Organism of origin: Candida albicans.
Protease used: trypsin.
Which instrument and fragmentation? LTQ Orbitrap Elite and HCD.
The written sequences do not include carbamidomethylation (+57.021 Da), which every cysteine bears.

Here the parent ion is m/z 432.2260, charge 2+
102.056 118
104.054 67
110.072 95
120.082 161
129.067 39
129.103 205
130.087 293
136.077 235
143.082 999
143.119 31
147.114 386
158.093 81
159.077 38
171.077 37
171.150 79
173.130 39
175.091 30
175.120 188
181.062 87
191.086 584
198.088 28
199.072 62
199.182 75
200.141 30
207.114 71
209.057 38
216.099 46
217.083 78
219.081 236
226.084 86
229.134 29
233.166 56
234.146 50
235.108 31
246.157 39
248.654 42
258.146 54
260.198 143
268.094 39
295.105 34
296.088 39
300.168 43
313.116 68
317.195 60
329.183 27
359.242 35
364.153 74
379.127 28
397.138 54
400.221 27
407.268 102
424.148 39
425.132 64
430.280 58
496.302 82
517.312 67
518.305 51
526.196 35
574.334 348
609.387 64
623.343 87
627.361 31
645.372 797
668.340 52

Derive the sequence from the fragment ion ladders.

With a charge of 2+, the precursor at m/z 432.2260 amounts to 862.437 Da as a neutral molecule.

y ions in order from the C-terminus, measured from water plus a proton (19.018):
y1 175.120: +156.102 = R
y2 246.157: +71.037 = A
y3 317.195: +71.038 = A
y4 430.280: +113.085 = L/I
y5 517.312: +87.032 = S
y6 574.334: +57.022 = G
y7 645.372: +71.038 = A
Going from the last y ion to the whole peptide (MH+): 218.07 = perhaps A + M(+15.99), or M + S (order unknown)

So far the sequence reads (218.07 Da)AGSLAAR, with masses in place of the unread parts. Each L may be isoleucine.

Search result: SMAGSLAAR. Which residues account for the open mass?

Gap 218.07 -> SM (218.073)
The peptide's calculated mass is 862.433 Da.

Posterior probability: 99%
Peak annotations:
104.054 → M immonium
158.093 → y1-NH3
175.120 → y1
191.086 → a2
198.088 → int(AGS-H2O)
216.099 → int(AGS)
219.081 → b2
229.134 → y2-NH3
246.157 → y2
258.146 → int(GSL)
300.168 → y3-NH3
317.195 → y3
329.183 → int(AGSL)
430.280 → y4
517.312 → y5
574.334 → y6
627.361 → y7-H2O
645.372 → y7